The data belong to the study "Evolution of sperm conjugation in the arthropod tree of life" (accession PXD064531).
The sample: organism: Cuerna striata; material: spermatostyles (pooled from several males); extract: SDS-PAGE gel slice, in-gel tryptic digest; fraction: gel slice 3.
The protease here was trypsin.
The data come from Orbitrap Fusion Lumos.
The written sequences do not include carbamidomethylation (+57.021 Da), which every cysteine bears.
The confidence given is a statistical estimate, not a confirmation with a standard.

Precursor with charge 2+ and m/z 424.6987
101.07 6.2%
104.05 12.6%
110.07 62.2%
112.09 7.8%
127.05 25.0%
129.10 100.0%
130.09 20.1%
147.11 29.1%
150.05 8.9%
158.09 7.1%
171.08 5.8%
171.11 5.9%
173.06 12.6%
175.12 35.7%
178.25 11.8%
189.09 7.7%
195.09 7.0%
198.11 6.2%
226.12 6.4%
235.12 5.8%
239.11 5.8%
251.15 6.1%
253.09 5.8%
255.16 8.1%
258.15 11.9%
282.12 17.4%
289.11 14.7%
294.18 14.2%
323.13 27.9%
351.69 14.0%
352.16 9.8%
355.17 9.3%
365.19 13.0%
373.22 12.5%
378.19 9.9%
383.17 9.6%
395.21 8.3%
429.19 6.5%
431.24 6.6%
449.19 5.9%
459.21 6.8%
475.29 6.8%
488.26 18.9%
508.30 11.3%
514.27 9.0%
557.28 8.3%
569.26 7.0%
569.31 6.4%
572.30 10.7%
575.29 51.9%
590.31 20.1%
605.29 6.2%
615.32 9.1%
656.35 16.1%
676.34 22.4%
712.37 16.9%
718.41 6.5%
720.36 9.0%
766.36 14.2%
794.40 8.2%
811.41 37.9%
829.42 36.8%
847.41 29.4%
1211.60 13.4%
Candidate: GDTSGHFK
Confidence: 0.99
Mods: none; Monoisotopic mass: 847.3824 Da; Error: +0.5 ppm; Matched intensity: 39%; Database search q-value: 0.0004
Matched peaks: 129.10 -> y(1)-H2O | 110.07 -> imm(H) | 575.29 -> y(5) | 147.11 -> y(1) | 676.34 -> y(6) | 130.09 -> y(1)-NH3 | 488.26 -> y(4) | 282.12 -> int. SGH | 294.18 -> y(2) | 173.06 -> b(2) | 383.17 -> int. TSGH | 557.28 -> y(5)-H2O | 431.24 -> y(3) | 429.19 -> int. SGHF